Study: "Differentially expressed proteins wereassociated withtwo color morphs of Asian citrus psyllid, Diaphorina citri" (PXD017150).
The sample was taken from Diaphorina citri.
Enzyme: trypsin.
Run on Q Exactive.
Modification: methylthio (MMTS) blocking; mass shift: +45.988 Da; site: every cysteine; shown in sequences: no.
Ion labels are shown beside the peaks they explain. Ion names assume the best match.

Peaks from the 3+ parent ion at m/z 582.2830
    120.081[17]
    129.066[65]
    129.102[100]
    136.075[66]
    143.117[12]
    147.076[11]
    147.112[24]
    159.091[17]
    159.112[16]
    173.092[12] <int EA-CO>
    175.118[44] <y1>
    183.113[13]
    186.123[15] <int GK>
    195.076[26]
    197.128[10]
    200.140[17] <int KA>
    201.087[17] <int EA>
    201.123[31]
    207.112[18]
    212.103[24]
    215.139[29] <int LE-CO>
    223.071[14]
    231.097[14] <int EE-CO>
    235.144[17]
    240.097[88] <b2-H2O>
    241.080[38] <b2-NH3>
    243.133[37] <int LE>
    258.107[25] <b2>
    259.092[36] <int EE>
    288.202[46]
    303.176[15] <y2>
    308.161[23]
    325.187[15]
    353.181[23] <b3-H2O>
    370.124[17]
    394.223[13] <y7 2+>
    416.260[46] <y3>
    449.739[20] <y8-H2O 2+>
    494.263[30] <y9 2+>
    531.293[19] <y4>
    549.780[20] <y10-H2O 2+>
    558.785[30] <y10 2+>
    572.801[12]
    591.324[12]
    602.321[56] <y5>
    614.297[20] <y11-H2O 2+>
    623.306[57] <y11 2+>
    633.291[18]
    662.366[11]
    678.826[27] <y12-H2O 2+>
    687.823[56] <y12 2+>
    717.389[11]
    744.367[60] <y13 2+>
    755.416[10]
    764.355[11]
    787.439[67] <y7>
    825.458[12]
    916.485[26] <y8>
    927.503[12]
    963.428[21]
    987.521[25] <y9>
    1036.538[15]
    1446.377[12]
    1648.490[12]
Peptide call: EQLEEEAEGKADLQR, very strong
Modifications: none | Monoisotopic mass: 1743.8275 Da | Mass error: -0.2 ppm | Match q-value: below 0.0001 | Residues the ladder does not order: E1-Q2, G9-K10